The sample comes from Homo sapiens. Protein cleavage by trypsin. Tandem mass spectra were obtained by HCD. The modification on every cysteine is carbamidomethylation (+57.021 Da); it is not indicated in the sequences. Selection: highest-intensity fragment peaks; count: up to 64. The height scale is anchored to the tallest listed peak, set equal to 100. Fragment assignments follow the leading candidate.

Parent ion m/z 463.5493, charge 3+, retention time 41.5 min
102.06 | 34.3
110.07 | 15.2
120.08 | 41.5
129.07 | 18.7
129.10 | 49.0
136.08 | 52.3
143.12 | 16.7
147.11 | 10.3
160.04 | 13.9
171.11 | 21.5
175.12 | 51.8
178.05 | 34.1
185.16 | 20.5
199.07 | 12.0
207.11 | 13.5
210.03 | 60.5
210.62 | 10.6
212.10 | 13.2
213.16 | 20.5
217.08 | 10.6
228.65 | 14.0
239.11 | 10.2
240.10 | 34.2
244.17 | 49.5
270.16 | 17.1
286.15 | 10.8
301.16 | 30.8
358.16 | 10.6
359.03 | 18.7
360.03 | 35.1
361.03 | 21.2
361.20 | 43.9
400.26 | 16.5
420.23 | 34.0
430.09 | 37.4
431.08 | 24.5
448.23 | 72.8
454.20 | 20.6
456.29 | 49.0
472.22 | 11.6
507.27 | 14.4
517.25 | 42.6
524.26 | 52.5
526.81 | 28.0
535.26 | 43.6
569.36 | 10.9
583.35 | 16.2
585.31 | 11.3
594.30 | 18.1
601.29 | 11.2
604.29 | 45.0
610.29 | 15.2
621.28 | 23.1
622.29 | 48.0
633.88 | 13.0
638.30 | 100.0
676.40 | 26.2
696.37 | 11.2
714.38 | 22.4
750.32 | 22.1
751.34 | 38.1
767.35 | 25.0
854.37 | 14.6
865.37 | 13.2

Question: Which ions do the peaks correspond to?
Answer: y1 +R 175.12, y2 +W 361.20, y3 +Y 524.26, y4 +N 638.30, y5 +E 767.35, y6 +S 854.37, b3 +RGS 301.16, b4 +F 448.23, b5 +S 535.26, b6 +S 622.29, b7 +E 751.34, b8 +N 865.37, y4-NH3 621.28, y5-NH3 750.32, b5-H2O 517.25, b6-H2O 604.29, a4 420.23, a5 507.27, a6 594.30, internal SE-H2O 199.07, internal SE 217.08, E immonium 102.06, F immonium 120.08, Y immonium 136.08

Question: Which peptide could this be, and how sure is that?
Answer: RGSFSSENYWR, 0.99

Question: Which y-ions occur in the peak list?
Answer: y1, y2, y3, y4, y5 and y6.

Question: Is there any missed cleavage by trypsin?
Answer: 1, namely after R1.